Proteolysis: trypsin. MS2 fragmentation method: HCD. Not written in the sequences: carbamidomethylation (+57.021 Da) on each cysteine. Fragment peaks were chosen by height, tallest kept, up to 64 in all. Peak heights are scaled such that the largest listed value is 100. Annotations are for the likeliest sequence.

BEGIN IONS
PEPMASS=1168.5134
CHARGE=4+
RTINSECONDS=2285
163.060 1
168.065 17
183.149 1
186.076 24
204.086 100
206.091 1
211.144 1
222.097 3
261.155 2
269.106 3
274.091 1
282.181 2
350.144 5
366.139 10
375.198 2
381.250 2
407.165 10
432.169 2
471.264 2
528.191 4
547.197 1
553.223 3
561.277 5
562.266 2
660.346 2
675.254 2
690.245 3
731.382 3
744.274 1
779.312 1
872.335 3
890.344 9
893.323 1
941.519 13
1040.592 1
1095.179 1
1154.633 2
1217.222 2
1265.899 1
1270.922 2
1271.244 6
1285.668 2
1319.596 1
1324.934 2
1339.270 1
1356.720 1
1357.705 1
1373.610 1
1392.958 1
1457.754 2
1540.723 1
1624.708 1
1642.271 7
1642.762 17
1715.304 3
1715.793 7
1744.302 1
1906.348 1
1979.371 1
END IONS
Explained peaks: 261.155 = y3, 375.198 = y4, 561.277 = y5, 660.346 = y6, 731.382 = y7, 941.519 = y9, 471.264 = y9^2, 1040.592 = y10, 1154.633 = y11, 1285.668 = y12, 1356.720 = y13, 1457.754 = y14, 269.106 = b2, 432.169 = b3, 547.197 = b4, 675.254 = b5, 890.344 = b7, 744.274 = b6-18, 872.335 = b7-18, 168.065 = oxonium HexNAc-2H2O, 186.076 = oxonium HexNAc-H2O, 204.086 = oxonium HexNAc, 366.139 = oxonium HexHexNAc, 528.191 = oxonium Hex2HexNAc, 1095.179 = Y1^3, 1540.723 = Y0^2, 1642.271 = Y1^2, 1715.304 = Y1+Fuc^2, 183.149 = internal-PI-28, 211.144 = internal-PI, 282.181 = internal-PIA, 381.250 = internal-VPIA, 1642.762 = Y1^2+i, 1715.793 = Y1+Fuc^2+i
Best hit: MHYDQSQPPYYNVTAMNVPIAVWNGGK plus an N-glycan near 1591 Da; its composition is open (confidence 0.90)
Precursor neutral mass: 4670.024 Da